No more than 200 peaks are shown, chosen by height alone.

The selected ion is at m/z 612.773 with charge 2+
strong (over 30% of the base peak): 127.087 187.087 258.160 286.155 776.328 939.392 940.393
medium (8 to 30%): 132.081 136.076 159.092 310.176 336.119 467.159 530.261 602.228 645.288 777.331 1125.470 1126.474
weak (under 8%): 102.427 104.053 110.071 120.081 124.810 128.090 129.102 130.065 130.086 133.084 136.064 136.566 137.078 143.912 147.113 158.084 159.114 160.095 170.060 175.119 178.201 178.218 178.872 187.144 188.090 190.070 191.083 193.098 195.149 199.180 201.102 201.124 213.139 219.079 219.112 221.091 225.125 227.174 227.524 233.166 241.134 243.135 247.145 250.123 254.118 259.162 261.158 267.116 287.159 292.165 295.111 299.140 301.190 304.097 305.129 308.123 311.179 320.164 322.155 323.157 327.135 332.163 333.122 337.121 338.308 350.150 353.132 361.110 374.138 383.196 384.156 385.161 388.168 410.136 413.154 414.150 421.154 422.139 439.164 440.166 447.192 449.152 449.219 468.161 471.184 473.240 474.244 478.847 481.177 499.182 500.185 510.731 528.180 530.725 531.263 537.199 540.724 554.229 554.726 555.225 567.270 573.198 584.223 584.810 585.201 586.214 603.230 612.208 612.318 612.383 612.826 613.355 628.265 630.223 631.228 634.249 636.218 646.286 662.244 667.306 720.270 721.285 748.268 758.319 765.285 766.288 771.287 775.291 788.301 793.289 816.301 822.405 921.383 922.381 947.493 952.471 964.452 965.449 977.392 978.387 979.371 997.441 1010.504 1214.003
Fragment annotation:
y1	147.113
y2	310.176
y3	473.240
y4	530.261
y5	645.288
y6	776.328
y7	939.392
y8	1125.470
b2	286.155
b3	449.219
y1-H2O	129.102
y1-NH3	130.086
y2-H2O	292.165
y5-NH3	628.265
y6-H2O	758.319
y7-H2O	921.383
y8-H2O²⁺	554.229
y8-NH3²⁺	554.726
a2	258.160
GY-CO internal	193.098
GY internal	221.091
YM-CO internal	267.116
YM internal	295.111
YY-CO internal	299.140
MDG internal	304.097
WY-CO internal	322.155
YY internal	327.135
DGY internal	336.119
WY internal	350.150
GYY internal	384.156
YMD internal	410.136
YMDG internal	467.159
DGYY internal	499.182
immonium M	104.053
immonium Y	136.076
immonium W	159.092
immonium Y M+1	137.078
immonium W M+1	160.095
a2 M+1	259.162
b2 M+1	287.159
y2 M+1	311.179
WY-CO internal M+1	323.157
DGY internal M+1	337.121
YMDG internal M+1	468.161
y3 M+1	474.244
DGYY internal M+1	500.185
y4 M+1	531.263
y8-NH3²⁺ M+1	555.225
y5 M+1	646.286
y6 M+1	777.331
y7-H2O M+1	922.381
y7 M+1	940.393
y8 M+1	1126.474
Peptide call: VWYMDGYYK, probability 99%
Mods: none; Explained intensity: 67%; Residues the ladder does not order: none

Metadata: Conditions of this sample: run type: standard. How were the ions fragmented? By HCD. No biological sample was used; the peptides were synthesised.